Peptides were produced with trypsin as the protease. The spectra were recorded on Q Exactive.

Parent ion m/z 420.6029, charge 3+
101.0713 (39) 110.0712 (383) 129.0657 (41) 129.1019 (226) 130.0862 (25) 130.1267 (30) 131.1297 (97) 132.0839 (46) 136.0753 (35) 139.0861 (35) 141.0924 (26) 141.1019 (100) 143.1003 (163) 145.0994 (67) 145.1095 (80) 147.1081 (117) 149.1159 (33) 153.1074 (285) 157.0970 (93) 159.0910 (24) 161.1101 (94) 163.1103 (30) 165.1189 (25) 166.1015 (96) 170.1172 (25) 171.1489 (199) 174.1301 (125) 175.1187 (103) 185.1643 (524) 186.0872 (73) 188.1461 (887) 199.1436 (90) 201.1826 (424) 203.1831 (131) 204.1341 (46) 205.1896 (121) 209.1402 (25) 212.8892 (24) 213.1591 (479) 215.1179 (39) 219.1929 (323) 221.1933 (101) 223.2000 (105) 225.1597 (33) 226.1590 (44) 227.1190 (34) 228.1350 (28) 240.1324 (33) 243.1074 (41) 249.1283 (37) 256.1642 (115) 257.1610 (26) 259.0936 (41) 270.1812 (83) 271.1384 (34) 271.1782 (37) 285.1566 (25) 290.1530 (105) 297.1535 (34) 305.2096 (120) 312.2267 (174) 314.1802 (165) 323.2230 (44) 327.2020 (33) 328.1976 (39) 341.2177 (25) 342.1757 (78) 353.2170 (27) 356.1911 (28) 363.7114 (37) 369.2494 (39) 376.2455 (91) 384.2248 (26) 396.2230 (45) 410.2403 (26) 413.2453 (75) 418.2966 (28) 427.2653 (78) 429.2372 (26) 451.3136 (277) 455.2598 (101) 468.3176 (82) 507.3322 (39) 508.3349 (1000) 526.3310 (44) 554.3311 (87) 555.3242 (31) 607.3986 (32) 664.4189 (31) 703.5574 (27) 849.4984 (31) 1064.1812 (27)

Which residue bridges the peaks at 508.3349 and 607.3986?
Observed 99.0637, residue mass 99.0684, matched to valine (V).

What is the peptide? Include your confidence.
LVVVGAGGVGK[iTRAQ8plex]
ID confidence: 0.99

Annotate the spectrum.
508.3349 [y_2], 185.1643 [a_2], 213.1591 [b_2], 451.3136 [y_1], 312.2267 [b_3], 305.2096 [intact tag], 256.1642 [int(VVG)], 468.3176 [b_5], 186.0872 [int(GAG)], 226.1590 [y_1 2+], 243.1074 [int(GAGG)], 271.1384 [int(GGVG)], 327.2020 [int(VVGA)], 607.3986 [y_3], 849.4984 [y_7], 664.4189 [y_4]

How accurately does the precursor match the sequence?
Calc. m/z 420.6045, error -3.7 ppm.

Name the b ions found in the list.
b2, b3 and b5.